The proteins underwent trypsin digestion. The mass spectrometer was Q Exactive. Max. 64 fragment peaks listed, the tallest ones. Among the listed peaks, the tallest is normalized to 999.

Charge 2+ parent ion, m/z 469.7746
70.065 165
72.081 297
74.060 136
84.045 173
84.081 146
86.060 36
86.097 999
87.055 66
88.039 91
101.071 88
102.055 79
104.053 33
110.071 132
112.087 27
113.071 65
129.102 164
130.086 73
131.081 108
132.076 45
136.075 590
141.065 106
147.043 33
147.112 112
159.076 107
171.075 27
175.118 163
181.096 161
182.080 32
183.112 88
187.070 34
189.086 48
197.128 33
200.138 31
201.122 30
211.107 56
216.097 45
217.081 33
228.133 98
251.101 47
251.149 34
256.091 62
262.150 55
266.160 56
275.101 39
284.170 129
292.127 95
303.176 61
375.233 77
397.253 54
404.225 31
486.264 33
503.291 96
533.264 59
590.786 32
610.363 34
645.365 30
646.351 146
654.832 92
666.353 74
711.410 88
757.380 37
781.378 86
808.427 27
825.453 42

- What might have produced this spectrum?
  LNTNVLHK
Probability correct: 99%
Close rivals: none

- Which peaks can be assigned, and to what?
  72.081 immonium V
74.060 immonium T
84.081 immonium K-NH3
86.097 immonium L/I
87.055 immonium N
110.071 immonium H
129.102 y1-H2O
130.086 y1-NH3
147.112 y1
200.138 a2
211.107 b2-NH3
228.133 b2
266.160 y2-H2O
284.170 y2
397.253 y3
404.225 y7-H2O^2
610.363 y5
711.410 y6
808.427 y7-NH3
825.453 y7

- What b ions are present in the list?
  b2.